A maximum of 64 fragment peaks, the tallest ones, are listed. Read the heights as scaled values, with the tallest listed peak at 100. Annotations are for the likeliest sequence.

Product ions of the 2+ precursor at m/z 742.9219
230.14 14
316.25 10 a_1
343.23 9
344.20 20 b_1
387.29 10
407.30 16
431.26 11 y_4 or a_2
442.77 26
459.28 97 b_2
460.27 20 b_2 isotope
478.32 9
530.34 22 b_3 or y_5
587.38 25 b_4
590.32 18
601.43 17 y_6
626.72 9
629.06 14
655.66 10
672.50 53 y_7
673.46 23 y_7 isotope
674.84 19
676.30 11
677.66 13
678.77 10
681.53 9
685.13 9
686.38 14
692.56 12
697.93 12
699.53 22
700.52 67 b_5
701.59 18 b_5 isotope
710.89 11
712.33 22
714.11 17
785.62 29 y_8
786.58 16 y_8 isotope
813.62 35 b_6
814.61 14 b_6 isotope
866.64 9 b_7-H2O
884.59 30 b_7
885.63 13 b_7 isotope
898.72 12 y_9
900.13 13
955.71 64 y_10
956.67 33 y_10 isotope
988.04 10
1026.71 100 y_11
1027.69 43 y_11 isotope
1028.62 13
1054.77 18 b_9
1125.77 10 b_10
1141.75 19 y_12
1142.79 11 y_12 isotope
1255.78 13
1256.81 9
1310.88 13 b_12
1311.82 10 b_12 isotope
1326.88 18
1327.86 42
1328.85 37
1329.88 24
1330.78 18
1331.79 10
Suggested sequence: (tmt)-NDAGLLAAVANAR
ID confidence: firm
Also possible: none
Elemental formula: C60[13C]4H110N19[15N]O20 | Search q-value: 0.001 | From protein: Aminoglycoside phosphotransferase domain-containing protein (PECAL_1P31300, A0A8J2SAQ7) | Organism: Pelagomonas calceolata

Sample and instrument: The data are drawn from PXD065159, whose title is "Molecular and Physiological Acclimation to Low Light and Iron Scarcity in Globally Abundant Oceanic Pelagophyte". Sample species: Pelagomonas calceolata. Sample conditions: strain: CCMP1756; material: cells; medium: Aquil synthetic seawater; mixed conditions: iron replete, deplete and resupply at high and low light, day and night, plus pooled reference; fraction: 10. Proteolysis: trypsin. Mass spectrometer LTQ Orbitrap Velos, fragmentation CID. Fragments were measured at unit resolution, so match them within 0.5 m/z.